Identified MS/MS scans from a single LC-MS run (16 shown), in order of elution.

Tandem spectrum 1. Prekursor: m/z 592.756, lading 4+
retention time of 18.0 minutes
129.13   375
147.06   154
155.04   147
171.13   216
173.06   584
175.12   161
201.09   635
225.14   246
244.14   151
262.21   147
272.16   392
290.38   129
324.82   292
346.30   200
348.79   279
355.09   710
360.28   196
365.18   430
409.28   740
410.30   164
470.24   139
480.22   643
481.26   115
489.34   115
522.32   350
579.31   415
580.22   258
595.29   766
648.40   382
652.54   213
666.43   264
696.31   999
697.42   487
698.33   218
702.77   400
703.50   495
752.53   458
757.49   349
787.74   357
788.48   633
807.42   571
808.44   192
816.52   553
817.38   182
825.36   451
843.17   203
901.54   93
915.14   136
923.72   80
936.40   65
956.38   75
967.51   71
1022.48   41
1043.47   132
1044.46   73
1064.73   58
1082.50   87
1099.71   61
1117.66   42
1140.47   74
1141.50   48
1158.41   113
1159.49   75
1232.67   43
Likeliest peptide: HSLALGSATEDKDSMETDDCSR
ID confidence: 0.90
Could also be: -
Source protein: Nucleoporin NUP188 (NUP188, Q5SRE5)
Fragment matches:
696.31  y6
595.29  y5
409.28  b4
480.22  y4
816.52  y14++
697.42  y6 isotope
825.36  y7
365.18  y3
579.31  b6
648.40  b7-H2O
522.32  b5
348.79  y6++
666.43  b7
225.14  b2
410.30  b4 isotope
175.12  y1
244.14  y2-H2O
262.21  y2
1043.47  y9
290.38  b6++
481.26  y4 isotope
1158.41  y10
1082.50  b11
923.72  y17++
1159.49  y10 isotope
956.38  y8
1140.47  y10-H2O
1044.46  y9 isotope
967.51  b10

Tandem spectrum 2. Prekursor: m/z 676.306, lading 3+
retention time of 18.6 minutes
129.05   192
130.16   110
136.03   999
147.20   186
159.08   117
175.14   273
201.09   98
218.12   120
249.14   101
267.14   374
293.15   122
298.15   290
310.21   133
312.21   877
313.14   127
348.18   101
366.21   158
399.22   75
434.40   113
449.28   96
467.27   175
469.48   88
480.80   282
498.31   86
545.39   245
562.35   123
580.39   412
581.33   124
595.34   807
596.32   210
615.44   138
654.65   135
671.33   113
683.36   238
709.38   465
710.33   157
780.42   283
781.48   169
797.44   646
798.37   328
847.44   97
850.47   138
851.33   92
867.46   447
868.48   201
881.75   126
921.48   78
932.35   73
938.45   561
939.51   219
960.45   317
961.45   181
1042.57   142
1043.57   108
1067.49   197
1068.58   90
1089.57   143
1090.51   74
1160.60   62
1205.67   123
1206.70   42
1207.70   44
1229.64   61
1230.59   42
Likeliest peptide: HEVTICNYEASANPADHR
ID confidence: 0.90
Could also be: -
Source protein: PITH domain-containing protein 1 (PITHD1, Q9GZP4)
Fragment matches:
136.03  Imm-Y
312.21  y2
595.34  y5
797.44  b7
938.45  y9
709.38  y6
867.46  y8
580.39  b5
267.14  b2
798.37  b7 isotope
960.45  b8
298.15  y5++
780.42  y7
480.80  b8++
175.14  y1
545.39  b9++
683.36  b6
939.51  y9 isotope
596.32  y5 isotope
868.48  y8 isotope
1067.49  y10
961.45  b8 isotope
467.27  b4
781.48  y7 isotope
366.21  b3
710.33  y6 isotope
1089.57  b9
850.47  y8-NH3
615.44  b11-H2O++
581.33  b5 isotope
562.35  b5-H2O
434.40  y8++
348.18  b3-H2O
249.14  b2-H2O
449.28  b4-H2O
851.33  y8-NH3 isotope
1068.58  y10 isotope
498.31  y4
921.48  y9-NH3
399.22  b7++
1090.51  b9 isotope
1160.60  b10
1229.64  b11-H2O

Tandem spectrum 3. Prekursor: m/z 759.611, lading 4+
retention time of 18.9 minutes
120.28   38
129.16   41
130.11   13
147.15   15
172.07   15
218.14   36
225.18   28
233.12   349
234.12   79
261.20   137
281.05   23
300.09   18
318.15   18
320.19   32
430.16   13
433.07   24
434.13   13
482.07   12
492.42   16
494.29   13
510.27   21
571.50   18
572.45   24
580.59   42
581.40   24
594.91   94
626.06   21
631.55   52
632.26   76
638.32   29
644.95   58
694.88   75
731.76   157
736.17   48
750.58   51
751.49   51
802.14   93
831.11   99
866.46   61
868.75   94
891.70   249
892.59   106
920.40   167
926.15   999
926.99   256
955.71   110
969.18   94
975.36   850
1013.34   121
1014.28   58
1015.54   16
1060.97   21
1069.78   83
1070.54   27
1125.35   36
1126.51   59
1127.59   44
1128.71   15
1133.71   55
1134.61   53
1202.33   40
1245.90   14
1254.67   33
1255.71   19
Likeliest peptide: IFGDLSHQLDQPGHSDEQRERENEAK
ID confidence: 0.99
Could also be: -
Bond coverage: 14 of 25; Source protein: Bridging integrator 3 (BIN3, Q9NQY0)
Fragment matches:
926.15  y24+++
233.12  a2
891.70  y15++
261.20  b2
1013.34  y17++
955.71  y16++
831.11  y21+++
594.91  y15+++
969.18  y25-H2O+++ or y25-NH3+++
868.75  y22+++
802.14  y20+++
1069.78  y18++
1126.51  b10
644.95  y10++
1133.71  y19++
1127.59  b10 isotope
580.59  y9++
129.16  y1-H2O
1202.33  y20++
218.14  y2
1254.67  b11
433.07  b4
1255.71  b11 isotope
318.15  b3
147.15  y1

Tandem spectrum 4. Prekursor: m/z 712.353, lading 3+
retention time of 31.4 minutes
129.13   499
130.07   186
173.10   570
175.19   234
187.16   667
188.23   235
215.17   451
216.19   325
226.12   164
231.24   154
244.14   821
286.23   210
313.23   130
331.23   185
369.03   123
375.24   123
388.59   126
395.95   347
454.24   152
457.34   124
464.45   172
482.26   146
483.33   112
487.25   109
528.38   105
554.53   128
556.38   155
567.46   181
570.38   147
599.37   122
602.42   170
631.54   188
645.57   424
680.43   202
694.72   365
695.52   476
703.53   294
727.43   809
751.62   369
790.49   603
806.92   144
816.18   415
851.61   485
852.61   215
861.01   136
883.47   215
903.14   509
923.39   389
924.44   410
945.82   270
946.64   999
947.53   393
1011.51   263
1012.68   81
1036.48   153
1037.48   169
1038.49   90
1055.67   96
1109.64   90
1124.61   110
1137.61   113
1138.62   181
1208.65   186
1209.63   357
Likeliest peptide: DGASCAELVSFKHPHVANPR
ID confidence: 0.90
Could also be: -
Source protein: PCI domain-containing protein 2 (PCID2, Q5JVF3)
Fragment matches:
946.64  y17++
244.14  b3
790.49  y7
173.10  b2
903.14  y16++
851.61  y15++
645.57  y11++
816.18  y14++
751.62  y13++
694.72  y12++
395.95  y7++
175.19  y1
631.54  y17+++
1208.65  b12
331.23  b4
464.45  y8++
226.12  b3-H2O
556.38  y5
313.23  b4-H2O
457.34  y4
487.25  b6-H2O
528.38  y9++
1055.67  y9

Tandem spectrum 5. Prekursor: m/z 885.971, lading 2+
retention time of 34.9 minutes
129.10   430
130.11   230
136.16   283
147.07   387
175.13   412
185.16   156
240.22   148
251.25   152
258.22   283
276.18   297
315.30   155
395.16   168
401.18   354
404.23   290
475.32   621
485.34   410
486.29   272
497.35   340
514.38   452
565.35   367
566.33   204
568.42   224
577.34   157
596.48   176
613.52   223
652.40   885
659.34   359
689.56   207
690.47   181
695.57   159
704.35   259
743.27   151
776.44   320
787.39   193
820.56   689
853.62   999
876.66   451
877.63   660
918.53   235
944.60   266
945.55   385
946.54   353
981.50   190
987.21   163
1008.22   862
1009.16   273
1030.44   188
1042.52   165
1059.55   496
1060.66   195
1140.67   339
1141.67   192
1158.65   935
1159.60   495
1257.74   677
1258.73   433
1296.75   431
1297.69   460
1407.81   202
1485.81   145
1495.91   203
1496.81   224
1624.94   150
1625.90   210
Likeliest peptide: ASQNLVVLAREDAGAEK
ID confidence: 0.99
Could also be: -
Bond coverage: 10 of 16; Source protein: Protein unc-45 homolog A (UNC45A, Q9H3U1)
Fragment matches:
1158.65  y11
1257.74  y12
475.32  y5
1059.55  y10
1159.60  y11 isotope
514.38  b5
1258.73  y12 isotope
1296.75  b12
129.10  y1-H2O
147.07  y1
401.18  b4
946.54  y9
497.35  b5-NH3
276.18  y2
404.23  y4
258.22  y2-H2O
1496.81  b15 isotope
613.52  b6
1495.91  b15
1407.81  b14-NH3
1060.66  y10 isotope
596.48  b6-NH3
1042.52  y10-NH3
743.27  y14++
1624.94  b16

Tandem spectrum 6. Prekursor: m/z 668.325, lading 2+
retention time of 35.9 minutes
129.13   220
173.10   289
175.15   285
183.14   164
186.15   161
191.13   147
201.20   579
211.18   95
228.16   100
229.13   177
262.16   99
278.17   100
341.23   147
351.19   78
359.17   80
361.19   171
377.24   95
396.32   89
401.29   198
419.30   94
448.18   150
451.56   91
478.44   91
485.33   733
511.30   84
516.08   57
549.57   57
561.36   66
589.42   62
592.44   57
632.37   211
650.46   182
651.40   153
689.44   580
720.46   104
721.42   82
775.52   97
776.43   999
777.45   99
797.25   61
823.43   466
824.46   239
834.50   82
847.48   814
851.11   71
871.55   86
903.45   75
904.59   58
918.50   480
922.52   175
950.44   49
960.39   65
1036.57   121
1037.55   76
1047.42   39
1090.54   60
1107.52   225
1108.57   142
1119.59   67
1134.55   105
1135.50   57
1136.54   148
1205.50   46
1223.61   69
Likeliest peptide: EVANVCNQSLMK
ID confidence: 0.90
Could also be: -
Source protein: Protein VAC14 homolog (VAC14, Q08AM6)
Fragment matches:
485.33  a5
201.20  a2
823.43  y7
824.46  y7 isotope
1107.52  y10
129.13  y1-H2O
229.13  b2
922.52  y8
1108.57  y10 isotope
1036.57  y9
720.46  y6
278.17  y2
211.18  b2-H2O
478.44  y4
396.32  b4-H2O
1037.55  y9 isotope
589.42  y5-NH3
1090.54  y10-NH3

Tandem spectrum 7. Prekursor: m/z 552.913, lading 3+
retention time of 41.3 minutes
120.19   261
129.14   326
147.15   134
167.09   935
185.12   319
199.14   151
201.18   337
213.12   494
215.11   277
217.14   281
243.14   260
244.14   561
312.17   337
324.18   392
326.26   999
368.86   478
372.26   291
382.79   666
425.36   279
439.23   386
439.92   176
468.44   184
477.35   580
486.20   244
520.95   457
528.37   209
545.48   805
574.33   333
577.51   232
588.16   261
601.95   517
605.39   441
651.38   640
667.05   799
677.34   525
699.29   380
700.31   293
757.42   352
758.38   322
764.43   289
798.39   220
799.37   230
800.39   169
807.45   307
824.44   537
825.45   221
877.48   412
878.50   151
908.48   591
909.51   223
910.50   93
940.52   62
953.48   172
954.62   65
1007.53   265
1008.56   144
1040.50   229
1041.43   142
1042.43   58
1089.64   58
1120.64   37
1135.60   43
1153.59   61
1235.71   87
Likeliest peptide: EMQDLSEFCSDKPK
ID confidence: 0.90
Could also be: -
Source protein: PAT complex subunit CCDC47 (CCDC47, Q96A33)
Fragment matches:
477.35  y8++
244.14  y2
824.44  y7
677.34  y6
520.95  y9++
699.29  y12++
574.33  y5
129.14  y1-H2O
372.26  y3
764.43  y13++
120.19  Imm-F
243.14  b2-H2O
486.20  b4-H2O
577.51  y10++
1040.50  y9
825.45  y7 isotope
468.44  y8-H2O++
953.48  y8
1041.43  y9 isotope
147.15  y1
954.62  y8 isotope
1153.59  y10
1135.60  y10-H2O

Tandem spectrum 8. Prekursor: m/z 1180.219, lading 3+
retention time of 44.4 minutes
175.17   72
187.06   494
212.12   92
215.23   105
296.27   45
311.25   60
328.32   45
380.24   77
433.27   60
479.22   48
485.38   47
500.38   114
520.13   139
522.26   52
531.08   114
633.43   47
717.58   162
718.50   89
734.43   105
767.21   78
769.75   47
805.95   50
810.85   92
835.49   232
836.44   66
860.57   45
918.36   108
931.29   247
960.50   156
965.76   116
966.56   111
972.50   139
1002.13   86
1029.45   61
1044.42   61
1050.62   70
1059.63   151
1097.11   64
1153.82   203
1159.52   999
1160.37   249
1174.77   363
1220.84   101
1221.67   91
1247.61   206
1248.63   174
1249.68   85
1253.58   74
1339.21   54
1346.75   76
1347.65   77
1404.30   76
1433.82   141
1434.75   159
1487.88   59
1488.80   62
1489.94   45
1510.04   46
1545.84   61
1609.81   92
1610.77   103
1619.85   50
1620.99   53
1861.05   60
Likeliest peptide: TLLEGEESRM[+15.9949]SGECAPNVSVSVSTSHTTISGGGSR
ID confidence: 0.90
Could also be: -
Source protein: Keratin, type II cytoskeletal 1 (KRT1, P04264)
Fragment matches:
187.06  a2
835.49  y9
1247.61  y13
1248.63  y13 isotope
717.58  y15++
1434.75  y15 isotope
960.50  b18++
1059.63  y11
1433.82  y15
520.13  y6
972.50  y10
965.76  y20++
215.23  b2
734.43  y8
1610.77  b32++
810.85  y17++
1609.81  b15
767.21  y16++
1347.65  y14 isotope
1346.75  y14
1253.58  y26-H2O++
175.17  y1
836.44  y9 isotope
1097.11  b21++
311.25  b3-NH3
433.27  y5
1620.99  y17 isotope
1619.85  y17
633.43  y7
328.32  b3

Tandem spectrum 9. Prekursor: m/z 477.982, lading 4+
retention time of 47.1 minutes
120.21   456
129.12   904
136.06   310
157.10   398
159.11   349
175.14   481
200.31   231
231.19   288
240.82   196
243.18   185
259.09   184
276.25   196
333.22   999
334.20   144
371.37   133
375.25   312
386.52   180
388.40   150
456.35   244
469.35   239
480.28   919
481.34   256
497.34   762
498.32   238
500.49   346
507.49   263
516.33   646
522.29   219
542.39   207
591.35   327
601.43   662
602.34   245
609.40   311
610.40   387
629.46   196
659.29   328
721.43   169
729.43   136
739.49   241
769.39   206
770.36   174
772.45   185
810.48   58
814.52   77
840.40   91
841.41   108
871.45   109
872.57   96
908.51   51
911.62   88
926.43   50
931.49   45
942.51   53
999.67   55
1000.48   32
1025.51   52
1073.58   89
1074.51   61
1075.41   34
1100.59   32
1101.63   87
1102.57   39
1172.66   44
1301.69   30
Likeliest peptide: KFMADCPHTIGVEFGTR
ID confidence: 0.90
Could also be: -
Source protein: Ras-related protein Rab-14 (RAB14, P61106)
Fragment matches:
333.22  y3
480.28  y4
601.43  b11++
516.33  b9++
175.14  y1
120.21  Imm-F
157.10  y1-H2O
659.29  y12++
609.40  y5
507.49  b9-H2O++
481.34  y4 isotope
240.82  y4++
276.25  y2 or b2
259.09  b2-NH3 or y2-NH3

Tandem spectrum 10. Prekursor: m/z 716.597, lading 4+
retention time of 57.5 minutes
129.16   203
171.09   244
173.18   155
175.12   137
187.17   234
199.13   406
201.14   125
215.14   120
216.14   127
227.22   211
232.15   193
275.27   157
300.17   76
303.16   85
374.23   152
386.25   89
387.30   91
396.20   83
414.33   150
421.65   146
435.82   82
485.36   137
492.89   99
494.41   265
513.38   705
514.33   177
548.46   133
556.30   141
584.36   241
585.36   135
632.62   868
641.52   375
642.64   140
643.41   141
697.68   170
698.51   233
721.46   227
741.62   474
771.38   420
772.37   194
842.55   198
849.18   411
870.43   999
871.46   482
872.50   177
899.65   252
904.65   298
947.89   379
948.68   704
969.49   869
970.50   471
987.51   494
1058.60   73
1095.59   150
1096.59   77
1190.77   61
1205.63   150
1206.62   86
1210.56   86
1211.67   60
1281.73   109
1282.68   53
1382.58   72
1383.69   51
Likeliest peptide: MCLAHSAGVVPTSQSLADMQDHAPAIGR
ID confidence: 0.90
Could also be: -
Source protein: Proteasome adapter and scaffold protein ECM29 (ECPAS, Q5VYK3)
Fragment matches:
870.43  b9
969.49  b10
632.62  y18+++
513.38  y5
871.46  b9 isotope
741.62  y14++
970.50  b10 isotope
771.38  b8
849.18  y16++
947.89  y18++
641.52  y12++
899.65  y17++
584.36  y6
721.46  y7
772.37  b8 isotope
232.15  y2
514.33  y5 isotope
173.18  y3++
1095.59  y10
556.30  b5
643.41  b6
485.36  b10++
175.12  y1
548.46  y10++
215.14  y2-NH3
1281.73  y12
386.25  b8++
1210.56  y11
435.82  b9++
1096.59  y10 isotope
1382.58  b14
1211.67  y11 isotope
1282.68  y12 isotope
1383.69  b14 isotope

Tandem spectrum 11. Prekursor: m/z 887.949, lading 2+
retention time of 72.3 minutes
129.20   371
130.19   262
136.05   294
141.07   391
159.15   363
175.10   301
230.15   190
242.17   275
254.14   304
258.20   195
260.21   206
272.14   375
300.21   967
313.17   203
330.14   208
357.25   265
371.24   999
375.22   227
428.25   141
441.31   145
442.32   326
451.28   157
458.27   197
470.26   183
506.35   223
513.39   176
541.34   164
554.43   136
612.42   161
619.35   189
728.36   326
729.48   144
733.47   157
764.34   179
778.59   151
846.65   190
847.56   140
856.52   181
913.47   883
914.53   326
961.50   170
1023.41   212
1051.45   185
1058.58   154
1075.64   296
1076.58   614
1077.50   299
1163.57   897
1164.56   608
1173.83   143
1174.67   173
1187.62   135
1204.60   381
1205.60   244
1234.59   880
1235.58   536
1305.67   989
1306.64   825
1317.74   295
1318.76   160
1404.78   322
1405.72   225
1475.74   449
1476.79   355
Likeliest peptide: LWAVAASYGQGGYLYR
ID confidence: 0.99
Could also be: -
Bond coverage: 11 of 15; Source protein: RNA polymerase II-associated protein 1 (RPAP1, Q9BWH6)
Fragment matches:
371.24  b3
1305.67  y12
300.21  b2
1163.57  y10
913.47  y8
1234.59  y11
1306.64  y12 isotope
1076.58  y9
1164.56  y10 isotope
1235.58  y11 isotope
1475.74  y14
272.14  a2
159.15  Imm-W
1476.79  y14 isotope
442.32  a4
728.36  y6
914.53  y8 isotope
1404.78  y13
175.10  y1
1077.50  y9 isotope
136.05  Imm-Y
1405.72  y13 isotope
470.26  b4
856.52  y7
513.39  a5
541.34  b5
612.42  b6
451.28  y3
729.48  y6 isotope

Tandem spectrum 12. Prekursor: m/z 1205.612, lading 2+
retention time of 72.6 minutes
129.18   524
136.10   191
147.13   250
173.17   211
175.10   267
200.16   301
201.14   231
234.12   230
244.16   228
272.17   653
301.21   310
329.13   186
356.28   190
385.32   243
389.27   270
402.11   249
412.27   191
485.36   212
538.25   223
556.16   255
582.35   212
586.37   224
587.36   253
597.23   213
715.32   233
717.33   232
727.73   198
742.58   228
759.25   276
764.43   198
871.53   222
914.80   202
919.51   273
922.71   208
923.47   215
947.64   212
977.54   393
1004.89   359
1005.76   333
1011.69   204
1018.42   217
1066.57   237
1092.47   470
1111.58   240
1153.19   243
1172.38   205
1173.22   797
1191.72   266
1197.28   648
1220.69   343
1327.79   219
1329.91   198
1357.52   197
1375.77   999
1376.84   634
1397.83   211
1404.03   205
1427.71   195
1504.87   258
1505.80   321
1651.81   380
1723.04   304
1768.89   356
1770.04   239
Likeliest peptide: NSVTGGTAAFEPSVDYCVVKIPR
ID confidence: 0.90
Could also be: -
Source protein: Multifunctional protein CAD (CAD, P27708)
Fragment matches:
1375.77  y12
272.17  y2
1376.84  y12 isotope
1092.47  y9
977.54  y8
1651.81  y14
1004.89  y19++
301.21  b3
1723.04  y15
759.25  b9
175.10  y1
1191.72  y10
1504.87  y13
402.11  b4
385.32  y3
1018.42  b11-NH3
136.10  Imm-Y

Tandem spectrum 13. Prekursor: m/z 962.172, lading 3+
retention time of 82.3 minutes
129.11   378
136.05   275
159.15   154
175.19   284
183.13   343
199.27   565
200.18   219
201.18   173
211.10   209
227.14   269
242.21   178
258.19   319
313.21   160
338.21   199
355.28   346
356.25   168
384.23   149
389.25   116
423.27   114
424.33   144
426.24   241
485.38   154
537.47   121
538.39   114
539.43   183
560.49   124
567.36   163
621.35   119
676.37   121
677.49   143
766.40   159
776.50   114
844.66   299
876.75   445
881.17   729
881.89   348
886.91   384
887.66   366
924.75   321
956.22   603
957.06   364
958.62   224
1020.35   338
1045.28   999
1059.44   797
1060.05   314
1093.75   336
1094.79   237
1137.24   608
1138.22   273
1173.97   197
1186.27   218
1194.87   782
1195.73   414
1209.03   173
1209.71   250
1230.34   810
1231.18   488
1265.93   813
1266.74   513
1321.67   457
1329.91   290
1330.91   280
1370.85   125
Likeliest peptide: LLQAADSFKDQTFFLSQVSQDALRR
ID confidence: 0.90
Could also be: -
Bond coverage: 10 of 24; Source protein: Mitochondrial tRNA-specific 2-thiouridylase 1 (TRMU, O75648)
Fragment matches:
1265.93  y22++
1230.34  y21++
1194.87  y20++
1137.24  y19++
199.27  a2
886.91  y23+++
355.28  b3
1020.35  y17++ or b18++
1093.75  y18++
924.75  y24+++
258.19  y4++
1329.91  y23++
175.19  y1
227.14  b2
426.24  b4
338.21  b3-NH3
313.21  y2-H2O
423.27  y7++

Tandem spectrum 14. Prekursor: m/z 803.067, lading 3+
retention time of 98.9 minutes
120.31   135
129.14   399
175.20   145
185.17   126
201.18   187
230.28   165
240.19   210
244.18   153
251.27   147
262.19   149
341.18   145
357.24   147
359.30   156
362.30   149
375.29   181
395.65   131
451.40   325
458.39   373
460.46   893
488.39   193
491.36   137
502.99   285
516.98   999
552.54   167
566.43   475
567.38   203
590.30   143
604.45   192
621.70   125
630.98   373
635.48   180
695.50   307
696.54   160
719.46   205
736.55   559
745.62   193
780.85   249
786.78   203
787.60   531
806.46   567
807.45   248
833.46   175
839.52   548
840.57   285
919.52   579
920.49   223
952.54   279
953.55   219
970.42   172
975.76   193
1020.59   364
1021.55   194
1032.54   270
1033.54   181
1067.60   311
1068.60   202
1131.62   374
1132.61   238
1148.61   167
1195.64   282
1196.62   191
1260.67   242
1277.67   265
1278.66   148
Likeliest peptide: TKEVPDGENLEQDLCTFLISR
ID confidence: 0.90
Could also be: -
Source protein: Phosphatidylinositol 3-kinase catalytic subunit type 3 (PIK3C3, Q8NEB9)
Fragment matches:
736.55  y6
839.52  y7
458.39  b4
1067.60  y9
840.57  y7 isotope
1195.64  y10
952.54  y8
1068.60  y9 isotope
975.76  y17++
488.39  y4
1196.62  y10 isotope
375.29  y3
635.48  y5
970.42  b9
230.28  b2
359.30  b3
244.18  y2-H2O
262.19  y2
357.24  y3-H2O
175.20  y1
341.18  b3-H2O

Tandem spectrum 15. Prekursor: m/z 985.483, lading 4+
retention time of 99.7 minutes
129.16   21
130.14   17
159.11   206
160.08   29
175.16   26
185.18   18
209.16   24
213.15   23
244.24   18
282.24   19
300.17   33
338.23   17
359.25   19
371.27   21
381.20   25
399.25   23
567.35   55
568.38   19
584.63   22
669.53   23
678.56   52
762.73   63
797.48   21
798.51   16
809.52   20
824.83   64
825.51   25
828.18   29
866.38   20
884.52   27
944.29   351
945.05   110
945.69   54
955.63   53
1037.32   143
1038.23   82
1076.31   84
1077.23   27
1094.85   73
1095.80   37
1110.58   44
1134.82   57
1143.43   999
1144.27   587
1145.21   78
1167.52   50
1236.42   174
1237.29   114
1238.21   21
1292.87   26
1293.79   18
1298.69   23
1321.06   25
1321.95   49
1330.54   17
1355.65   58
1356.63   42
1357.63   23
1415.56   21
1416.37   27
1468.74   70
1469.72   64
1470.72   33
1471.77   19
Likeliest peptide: AHETWGDSILGMGLWPDSVPSALFATEDSHLSTVRR
ID confidence: 0.99
Could also be: -
Bond coverage: 14 of 35; Source protein: Midasin (MDN1, Q9NU22)
Fragment matches:
1143.43  y21++
944.29  y17++ or y26+++
159.11  Imm-W
1236.42  y22++
1037.32  y19++
1094.85  y20++
1468.74  b14
1469.72  b14 isotope
1355.65  b13
955.63  y8
678.56  b13++
1167.52  b11
1110.58  b10
1356.63  b13 isotope
828.18  b15++
884.52  b8
1292.87  y23++
175.16  y1
209.16  b2
399.25  b7++
1298.69  b12
797.48  b7
866.38  b8-H2O
338.23  b3

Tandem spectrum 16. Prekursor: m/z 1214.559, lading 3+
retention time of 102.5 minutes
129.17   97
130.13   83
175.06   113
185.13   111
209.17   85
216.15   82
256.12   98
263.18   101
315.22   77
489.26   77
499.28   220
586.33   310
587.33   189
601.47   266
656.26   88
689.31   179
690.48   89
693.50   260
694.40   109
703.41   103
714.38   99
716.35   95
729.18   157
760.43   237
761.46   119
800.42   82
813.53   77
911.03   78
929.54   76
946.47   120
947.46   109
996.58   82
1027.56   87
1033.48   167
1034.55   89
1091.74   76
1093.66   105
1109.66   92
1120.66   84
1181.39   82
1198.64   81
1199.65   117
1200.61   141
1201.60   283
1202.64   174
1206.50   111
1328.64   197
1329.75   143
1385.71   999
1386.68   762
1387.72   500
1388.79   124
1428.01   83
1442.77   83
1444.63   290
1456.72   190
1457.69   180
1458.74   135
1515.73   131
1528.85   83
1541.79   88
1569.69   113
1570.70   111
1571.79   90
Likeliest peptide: DFVNEAISHWELQSEGGQSAAPSPASWACSPNLR
ID confidence: 0.90
Could also be: -
Source protein: 5-cytosine rRNA methyltransferase NSUN4 (NSUN4, Q96CB9)
Fragment matches:
1385.71  y13
1386.68  y13 isotope
586.33  y5
1201.60  y11
601.47  y11++
693.50  y13++
760.43  y7
499.28  y4
1328.64  b11
1456.72  y14
1457.69  y14 isotope
689.31  y6
1202.64  y11 isotope
1033.48  y9
1329.75  b11 isotope
946.47  y8
761.46  y7 isotope
1199.65  b10
1569.69  b13
175.06  y1
1570.70  b13 isotope
1093.66  b20++
263.18  b2
1034.55  y9 isotope
690.48  y6 isotope
1541.79  a13
1528.85  b29++

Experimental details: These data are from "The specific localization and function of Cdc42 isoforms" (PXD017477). Organism(s): Homo sapiens. Sample conditions: strain: HEK; material: cell lysate; extract: GFP-Trap immunoprecipitation, on-bead trypsin/LysC digest; time: 2 days after transfection. Enzymatic digestion was performed using trypsin. Instrument: Orbitrap Fusion; fragmentation: HCD. The fragment scans are low resolution (about ±0.5 m/z).